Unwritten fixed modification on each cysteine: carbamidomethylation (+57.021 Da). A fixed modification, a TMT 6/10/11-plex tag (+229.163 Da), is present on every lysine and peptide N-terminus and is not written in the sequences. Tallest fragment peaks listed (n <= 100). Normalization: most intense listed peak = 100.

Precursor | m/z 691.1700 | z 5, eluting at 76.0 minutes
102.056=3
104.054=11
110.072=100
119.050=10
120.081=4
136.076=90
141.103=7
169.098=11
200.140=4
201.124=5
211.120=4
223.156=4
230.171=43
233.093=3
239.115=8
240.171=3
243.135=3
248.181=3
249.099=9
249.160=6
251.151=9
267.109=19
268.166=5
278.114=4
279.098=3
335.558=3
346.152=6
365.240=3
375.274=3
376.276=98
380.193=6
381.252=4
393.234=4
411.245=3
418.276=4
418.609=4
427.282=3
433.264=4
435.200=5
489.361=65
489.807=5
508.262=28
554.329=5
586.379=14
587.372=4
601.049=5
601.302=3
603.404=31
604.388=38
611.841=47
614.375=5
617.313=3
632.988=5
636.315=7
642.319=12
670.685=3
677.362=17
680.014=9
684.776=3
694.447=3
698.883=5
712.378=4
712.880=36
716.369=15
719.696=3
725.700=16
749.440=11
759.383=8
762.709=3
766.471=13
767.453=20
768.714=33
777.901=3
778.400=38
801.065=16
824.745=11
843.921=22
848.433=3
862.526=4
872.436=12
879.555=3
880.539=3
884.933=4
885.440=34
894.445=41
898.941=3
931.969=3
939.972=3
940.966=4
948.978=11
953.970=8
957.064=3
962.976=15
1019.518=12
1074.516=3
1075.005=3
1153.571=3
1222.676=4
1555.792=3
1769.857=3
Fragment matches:
y1 376.276
y2 489.361
y3 603.404
y4 766.471
y5 879.555
b1 393.234
b2 508.262
b3++ 433.264
b4++ 489.807
b5++ 554.329
b6 1222.676
b6++ 611.841
b7++ 677.362
b8++ 712.880
b9 1555.792
b9++ 778.400
b10++ 843.921
b11++ 894.445
b12++ 962.976
b12+++ 642.319
b13++ 1019.518
b13+++ 680.014
b14+++ 725.700
b15+++ 768.714
y3-NH3 586.379
y4-NH3 749.440
y5-NH3 862.526
b11-H2O 1769.857
b11-H2O++ 885.440
b12-H2O++ 953.970
a1 365.240
int TH-CO 211.120
int HL-CO 223.156
int TH 239.115
int IE 243.135
int HE-H2O 249.099
int HL 251.151
int HE 267.109
int YN 278.114
int LHE 380.193
immonium E 102.056
immonium M 104.054
immonium H 110.072
immonium Y 136.076
intact tag 230.171
Best hit: YDKIEDMAMMTHLHEP[Oxidation]GVLYNLK
Confidence in the match: more likely than not
Other possibilities: YDKIEDMAMMTHLH[Oxidation]EPGVLYNLK, less likely
Protein match: Myosin-8 (Myh8, P13542)
Taxon: Mus musculus

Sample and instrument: Sample species: Mus musculus. Conditions of this sample: material: skeletal muscle. The digestion used trypsin. What were the spectra measured on? Q Exactive HF.